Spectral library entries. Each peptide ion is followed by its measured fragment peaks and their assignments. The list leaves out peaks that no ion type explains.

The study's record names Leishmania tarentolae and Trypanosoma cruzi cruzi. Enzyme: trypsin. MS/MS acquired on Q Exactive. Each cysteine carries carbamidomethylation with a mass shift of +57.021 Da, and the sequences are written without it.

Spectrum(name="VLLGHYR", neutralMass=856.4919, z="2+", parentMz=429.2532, mz=[72.082, 86.097, 110.072, 112.088, 136.077, 175.119, 185.165, 195.088, 199.181, 213.160, 227.175, 266.635, 308.172, 321.154, 323.177, 338.183, 358.149, 379.719, 458.217, 471.238, 475.246, 515.237, 532.264, 628.322, 645.348, 758.434], abundance=[73, 100, 11, 2, 1, 13, 78, 3, 11, 37, 2, 4, 4, 2, 8, 5, 1, 4, 1, 2, 6, 2, 38, 3, 52, 7], assignment=["Imm-V", "Imm-L/I", "Imm-H", "Imm-R-NH3", "Imm-Y", "y1", "a2", "GH internal", "LL-CO internal", "b2", "LL internal", "y4++", "LGH internal", "y2-NH3", "y5++", "y2", "GHY internal", "y6++", "y3-NH3", "LGHY internal", "y3", "y4-NH3", "y4", "y5-NH3", "y5", "y6"])
Confidence: 99%

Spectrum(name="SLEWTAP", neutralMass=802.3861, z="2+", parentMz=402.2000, mz=[70.066, 74.060, 86.097, 102.055, 116.070, 159.092, 173.128, 187.107, 201.123, 243.132, 330.165, 599.279], abundance=[20, 3, 9, 3, 100, 7, 26, 7, 14, 3, 9, 3], assignment=["Imm-P", "Imm-T", "Imm-L/I", "Imm-E", "y1", "Imm-W", "a2", "y2", "b2", "LE internal", "b3", "b5-H2O"])
Confidence: 95%

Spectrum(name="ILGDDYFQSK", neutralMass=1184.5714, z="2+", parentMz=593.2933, mz=[84.081, 86.097, 120.081, 129.102, 136.076, 147.113, 171.113, 199.181, 227.175, 234.145, 284.196, 288.082, 344.193, 345.176, 362.204, 451.147, 509.272, 672.335, 787.363, 902.388, 941.399, 959.410, 1072.495], abundance=[1, 100, 2, 1, 3, 1, 1, 42, 10, 4, 1, 1, 3, 3, 4, 2, 5, 4, 4, 1, 1, 24, 6], assignment=["Imm-K-NH3", "Imm-L/I", "Imm-F", "y1-H2O", "Imm-Y", "y1", "LG internal", "a2", "b2", "y2", "b3", "GDD internal", "y3-H2O", "y3-NH3", "y3", "GDDY internal", "y4", "y5", "y6", "y7", "y8-H2O", "y8", "y9"])
Confidence: 99%

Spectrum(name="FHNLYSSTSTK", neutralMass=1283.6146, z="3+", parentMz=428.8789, mz=[110.072, 120.081, 129.103, 130.087, 136.076, 147.076, 147.113, 157.061, 161.093, 171.076, 175.071, 189.087, 230.150, 248.161, 252.108, 285.135, 317.180, 335.194, 365.194, 381.167, 399.178, 436.238, 484.268, 505.260, 512.262, 523.272, 592.298, 610.306, 675.322], abundance=[10, 8, 19, 6, 100, 2, 8, 2, 2, 3, 2, 3, 3, 8, 3, 22, 1, 10, 2, 1, 30, 9, 5, 1, 17, 11, 2, 22, 2], assignment=["Imm-H", "Imm-F", "y1-H2O", "y1-NH3", "Imm-Y", "SS-CO internal", "y1", "SS-H2O internal", "ST-CO internal", "ST-H2O internal", "SS internal", "ST internal", "y2-H2O", "y2", "HN internal", "b2", "y3-H2O", "y3", "HNL internal", "b3-H2O", "b3", "y4", "a4", "y5-H2O", "b4", "y5", "y6-H2O", "y6", "b5"])
Confidence: 99%